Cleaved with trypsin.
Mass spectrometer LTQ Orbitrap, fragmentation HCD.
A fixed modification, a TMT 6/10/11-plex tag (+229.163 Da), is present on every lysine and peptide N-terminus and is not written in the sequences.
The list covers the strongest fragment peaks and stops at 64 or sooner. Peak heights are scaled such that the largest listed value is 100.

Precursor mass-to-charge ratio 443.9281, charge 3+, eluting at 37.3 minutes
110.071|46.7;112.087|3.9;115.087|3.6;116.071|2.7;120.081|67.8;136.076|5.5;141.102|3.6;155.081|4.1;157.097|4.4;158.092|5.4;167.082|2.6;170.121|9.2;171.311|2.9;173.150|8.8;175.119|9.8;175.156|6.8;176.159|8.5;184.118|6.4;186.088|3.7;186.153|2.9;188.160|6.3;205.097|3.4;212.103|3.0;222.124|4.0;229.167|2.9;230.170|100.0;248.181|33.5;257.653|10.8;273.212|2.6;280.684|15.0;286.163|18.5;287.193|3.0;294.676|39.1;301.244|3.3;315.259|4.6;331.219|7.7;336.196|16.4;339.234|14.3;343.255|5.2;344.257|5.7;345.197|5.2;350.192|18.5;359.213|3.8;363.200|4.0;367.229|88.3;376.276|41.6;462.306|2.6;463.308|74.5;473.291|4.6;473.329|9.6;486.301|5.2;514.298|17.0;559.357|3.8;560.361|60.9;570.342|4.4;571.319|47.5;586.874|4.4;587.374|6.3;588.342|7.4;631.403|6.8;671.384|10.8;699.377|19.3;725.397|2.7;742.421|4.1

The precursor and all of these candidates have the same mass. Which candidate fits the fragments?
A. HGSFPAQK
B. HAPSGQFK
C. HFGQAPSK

(C)

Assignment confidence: 0.99
Peak identities:
- y1, 376.276
- y2, 463.308
- y3, 560.361
- y3++, 280.684
- y4, 631.403
- b1, 367.229
- b1++, 184.118
- b2, 514.298
- b2++, 257.653
- b3, 571.319
- b3++, 286.163
- b4, 699.377
- b4++, 350.192
- a1, 339.234
- a2, 486.301
- a4, 671.384
- int. GQ-CO, 158.092
- int. GQ, 186.088
- int. FG, 205.097
- imm(H), 110.071
- imm(F), 120.081
- tag ion, 230.170